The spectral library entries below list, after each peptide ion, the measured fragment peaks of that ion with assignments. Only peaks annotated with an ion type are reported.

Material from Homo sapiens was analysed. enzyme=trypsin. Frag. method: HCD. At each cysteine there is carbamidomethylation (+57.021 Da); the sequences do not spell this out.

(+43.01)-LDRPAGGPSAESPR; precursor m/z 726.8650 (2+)
[255.145, 20.76] "y2-NH3"
[272.171, 14.62] "y2"
[342.175, 5.38] "y3-NH3"
[359.202, 32.97] "y3"
[428.224, 28.34] "b3"
[513.253, 13.96] "y11²⁺"
[582.790, 9.14] "y12-NH3²⁺"
[591.303, 77.14] "y12²⁺"
[717.858, 15.20] "p-H2O²⁺"
[718.349, 100.00] "p-NH3²⁺"
[743.371, 4.90] "y7"
[800.389, 3.63] "y8"
[857.414, 7.58] "y9"
[928.448, 4.41] "y10"
[965.474, 2.35] "b10"
[1025.496, 49.31] "y11"
[1094.521, 26.38] "b11"
[1181.550, 14.65] "b12"
Estimated confidence: very strong